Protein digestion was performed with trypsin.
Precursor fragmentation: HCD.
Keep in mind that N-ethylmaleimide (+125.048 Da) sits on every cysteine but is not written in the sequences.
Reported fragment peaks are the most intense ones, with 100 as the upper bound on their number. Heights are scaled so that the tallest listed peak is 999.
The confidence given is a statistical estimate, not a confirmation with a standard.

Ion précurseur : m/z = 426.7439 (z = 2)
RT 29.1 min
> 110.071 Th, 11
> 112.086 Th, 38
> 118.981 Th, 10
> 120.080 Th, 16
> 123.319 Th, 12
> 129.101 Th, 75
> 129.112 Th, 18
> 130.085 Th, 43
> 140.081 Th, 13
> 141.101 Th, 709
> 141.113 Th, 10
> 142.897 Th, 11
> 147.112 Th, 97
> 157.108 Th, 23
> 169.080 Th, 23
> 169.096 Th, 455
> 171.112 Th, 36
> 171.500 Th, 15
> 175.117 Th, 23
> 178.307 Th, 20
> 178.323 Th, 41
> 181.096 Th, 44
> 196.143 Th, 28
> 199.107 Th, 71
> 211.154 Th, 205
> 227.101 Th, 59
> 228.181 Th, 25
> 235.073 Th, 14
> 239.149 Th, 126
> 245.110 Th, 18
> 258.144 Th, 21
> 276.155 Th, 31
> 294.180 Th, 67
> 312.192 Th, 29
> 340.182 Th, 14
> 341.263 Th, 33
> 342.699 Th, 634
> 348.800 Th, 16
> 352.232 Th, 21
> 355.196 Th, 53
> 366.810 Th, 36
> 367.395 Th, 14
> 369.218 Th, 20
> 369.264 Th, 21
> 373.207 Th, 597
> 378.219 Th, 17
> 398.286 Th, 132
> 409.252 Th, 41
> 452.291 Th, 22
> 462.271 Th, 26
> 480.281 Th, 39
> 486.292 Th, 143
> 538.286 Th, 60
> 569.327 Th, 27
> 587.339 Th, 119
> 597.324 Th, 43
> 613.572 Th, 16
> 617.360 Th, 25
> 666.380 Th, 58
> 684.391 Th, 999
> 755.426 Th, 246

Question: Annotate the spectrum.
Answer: 129.101 y1-H2O; 130.085 y1-NH3; 141.101 a2; 147.112 y1; 169.096 b2; 171.112 internal PT-CO; 181.096 internal PT-H2O; 199.107 internal PT; 227.101 internal PE; 258.144 y2-H2O; 276.155 y2; 294.180 internal PTL-H2O; 312.192 internal PTL; 342.699 y6(2+); 355.196 y3-H2O; 373.207 y3; 378.219 y7(2+); 462.271 b5-H2O; 480.281 b5; 486.292 y4; 538.286 internal PTLPE; 569.327 y5-H2O; 587.339 y5; 666.380 y6-H2O; 684.391 y6; 755.426 y7

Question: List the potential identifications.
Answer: PAPTLPEK
Assignment confidence: firm

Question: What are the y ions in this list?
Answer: y1, y2, y3, y4, y5, y6 and y7.

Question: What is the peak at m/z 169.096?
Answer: The m/z 169.096 peak is b2, meaning the first 2 residues (PA), charge 1+.

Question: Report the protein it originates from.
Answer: RHTO0S20e00826g1_1 (RHTO0S_20e00826g, A0A061BHC0, Rhodotorula toruloides), residues 400 to 407; it is shared, with other genes numbering 2.